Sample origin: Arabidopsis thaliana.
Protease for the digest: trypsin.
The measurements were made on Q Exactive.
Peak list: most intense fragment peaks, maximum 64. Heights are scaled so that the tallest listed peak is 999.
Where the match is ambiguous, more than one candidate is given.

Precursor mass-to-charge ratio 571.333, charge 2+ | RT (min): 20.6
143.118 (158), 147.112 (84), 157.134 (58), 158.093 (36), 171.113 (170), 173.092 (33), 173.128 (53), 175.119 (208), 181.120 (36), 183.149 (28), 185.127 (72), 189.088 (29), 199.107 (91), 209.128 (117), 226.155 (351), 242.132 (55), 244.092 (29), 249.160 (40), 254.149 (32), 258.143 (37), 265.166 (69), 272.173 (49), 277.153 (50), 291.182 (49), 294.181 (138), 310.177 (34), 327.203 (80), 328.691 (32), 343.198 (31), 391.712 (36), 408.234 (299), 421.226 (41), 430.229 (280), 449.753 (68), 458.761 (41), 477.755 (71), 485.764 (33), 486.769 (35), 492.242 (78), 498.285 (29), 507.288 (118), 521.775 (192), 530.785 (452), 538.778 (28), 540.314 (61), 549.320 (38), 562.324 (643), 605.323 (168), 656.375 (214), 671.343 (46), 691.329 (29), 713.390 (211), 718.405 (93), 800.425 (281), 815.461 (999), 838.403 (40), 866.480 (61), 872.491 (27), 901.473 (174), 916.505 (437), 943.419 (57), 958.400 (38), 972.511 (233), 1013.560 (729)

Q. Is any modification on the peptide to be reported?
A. Modifications to report: none.

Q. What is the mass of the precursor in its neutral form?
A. It is 1140.651 Da, since (m/z − 1.00728) × 2 gives that value.

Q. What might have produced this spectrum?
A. KPTPLLTTDR 99%

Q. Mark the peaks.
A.
y1-NH3: 158.093
internal PT-CO: 171.113
y1: 175.119
internal PT: 199.107
b2-NH3: 209.128
b2: 226.155
b3-NH3: 310.177
b3: 327.203
y7++: 408.234
y8-H2O++: 449.753
y8++: 458.761
y4: 492.242
y9-H2O++: 498.285
y9++: 507.288
precursor-H2O++: 562.324
y5: 605.323
y6: 718.405
y7: 815.461
y8: 916.505
y9: 1013.560

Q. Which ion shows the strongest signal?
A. That peak, m/z 815.461, is y7: the last 7 residues (PLLTTDR), charge 1+.

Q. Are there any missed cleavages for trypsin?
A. No missed sites.